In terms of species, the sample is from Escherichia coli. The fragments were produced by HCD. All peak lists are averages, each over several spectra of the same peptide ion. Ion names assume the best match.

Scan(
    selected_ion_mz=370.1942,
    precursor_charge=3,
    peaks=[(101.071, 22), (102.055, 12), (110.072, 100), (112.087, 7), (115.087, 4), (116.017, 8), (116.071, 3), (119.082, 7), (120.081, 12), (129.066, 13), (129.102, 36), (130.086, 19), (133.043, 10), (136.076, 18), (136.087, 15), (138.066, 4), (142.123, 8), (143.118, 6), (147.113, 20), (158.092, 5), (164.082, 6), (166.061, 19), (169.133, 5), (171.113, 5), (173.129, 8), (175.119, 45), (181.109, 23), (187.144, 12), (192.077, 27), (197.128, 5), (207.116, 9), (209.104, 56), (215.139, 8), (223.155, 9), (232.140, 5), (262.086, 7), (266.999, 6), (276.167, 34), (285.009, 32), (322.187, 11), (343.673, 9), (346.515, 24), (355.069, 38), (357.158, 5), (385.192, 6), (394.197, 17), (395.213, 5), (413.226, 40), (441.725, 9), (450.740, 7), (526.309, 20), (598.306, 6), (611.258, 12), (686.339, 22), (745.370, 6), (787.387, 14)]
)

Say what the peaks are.
175.119 → y1
276.167 → y2
413.226 → y3
207.116 → y3 2+
526.309 → y4
686.339 → y5
343.673 → y5 2+
787.387 → y6
394.197 → y6 2+
450.740 → y7 2+
346.515 → y8 3+
209.104 → b2
322.187 → b3
158.092 → y1-NH3
395.213 → y3-H2O
385.192 → y6-H2O 2+
181.109 → a2
187.144 → internal LT-CO
197.128 → internal LT-H2O
215.139 → internal LT
262.086 → internal TC(cam)
110.072 → H immonium
112.087 → R-NH3 immonium
133.043 → C(cam) immonium

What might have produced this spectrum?
AHLTC(cam)LHTR
Conf.: near certain